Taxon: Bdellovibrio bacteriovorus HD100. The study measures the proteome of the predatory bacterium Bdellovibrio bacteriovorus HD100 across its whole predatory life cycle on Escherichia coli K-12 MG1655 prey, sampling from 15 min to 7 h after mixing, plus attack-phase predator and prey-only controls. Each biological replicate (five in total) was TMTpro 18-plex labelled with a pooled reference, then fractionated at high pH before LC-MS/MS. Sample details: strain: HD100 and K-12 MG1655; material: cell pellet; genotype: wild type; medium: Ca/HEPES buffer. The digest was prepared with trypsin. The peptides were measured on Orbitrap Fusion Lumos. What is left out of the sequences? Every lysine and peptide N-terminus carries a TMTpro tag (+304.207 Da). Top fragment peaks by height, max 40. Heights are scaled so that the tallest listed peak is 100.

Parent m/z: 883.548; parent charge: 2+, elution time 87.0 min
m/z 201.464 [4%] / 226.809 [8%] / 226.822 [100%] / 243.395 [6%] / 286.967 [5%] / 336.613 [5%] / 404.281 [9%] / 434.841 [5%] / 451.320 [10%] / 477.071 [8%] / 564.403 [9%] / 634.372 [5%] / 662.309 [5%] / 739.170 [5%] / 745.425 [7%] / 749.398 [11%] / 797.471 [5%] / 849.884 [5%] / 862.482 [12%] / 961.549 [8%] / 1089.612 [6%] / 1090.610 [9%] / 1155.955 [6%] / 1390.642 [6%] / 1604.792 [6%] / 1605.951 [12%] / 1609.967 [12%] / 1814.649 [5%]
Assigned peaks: 404.281 [b_1], 451.320 [y_1], 564.403 [y_2], 634.372 [b_3], 749.398 [b_4], 862.482 [b_5], 961.549 [b_6], 1089.612 [b_7]
Possible peptides:
1. VTEDLVQILK 0.99
Elemental formula: C68[13C]14H142N14[15N]4O23 | Calculated mass: 1765.0846 Da | Intensity explained: 24% | Cleavages seen: 8 of 9 | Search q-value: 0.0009 | Precursor neutral mass: 1765.081 Da